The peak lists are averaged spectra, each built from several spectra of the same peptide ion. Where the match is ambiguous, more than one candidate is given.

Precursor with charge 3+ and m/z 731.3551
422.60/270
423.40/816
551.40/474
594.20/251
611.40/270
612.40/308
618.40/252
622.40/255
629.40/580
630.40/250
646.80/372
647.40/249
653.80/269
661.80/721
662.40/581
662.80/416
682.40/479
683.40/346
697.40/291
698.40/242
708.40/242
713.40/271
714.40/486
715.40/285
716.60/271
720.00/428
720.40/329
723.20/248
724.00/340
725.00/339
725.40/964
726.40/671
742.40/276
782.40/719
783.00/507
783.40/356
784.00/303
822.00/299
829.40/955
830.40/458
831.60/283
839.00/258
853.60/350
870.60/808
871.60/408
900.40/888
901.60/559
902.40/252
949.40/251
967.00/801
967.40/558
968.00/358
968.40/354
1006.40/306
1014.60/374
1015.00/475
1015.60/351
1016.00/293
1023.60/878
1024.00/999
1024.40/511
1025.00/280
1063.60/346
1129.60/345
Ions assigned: y3+ +YLK = 423.40, y4+ +Q = 551.40, y5+ +Y = 714.40, y6+ +D = 829.40, y7+ +A = 900.40, y8+ +Y = 1063.60, y10++ +GD = 618.40, y11++ +S = 661.80, y14++ +LGA = 782.40, y15++ +I = 839.00, b6+ = 629.40, b7+ +L = 742.40, b9+ +GA = 870.60, b11+ +SG = 1014.60, b12+ +D = 1129.60, b13++ +Y = 646.80, b14++ +A = 682.40, b18++ = 967.00, b19++ +L = 1023.60, b6-H2O+ = 611.40, y12++ or y5-NH3+ = 697.40, b6+ isotope = 630.40, y5+ isotope = 715.40, y6+ isotope = 830.40, b9+ isotope = 871.60, y7+ isotope = 901.60
What it could be:
1) VNNSTILGASGDYADYQYLK, 99%
Chemical formula: C97H146N24O34
Monoisotopic mass: 2191.0433 Da
Matched intensity: 48%

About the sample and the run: This one is from Danio rerio. Fragmented by CID. Fragment tolerance: 0.5 m/z.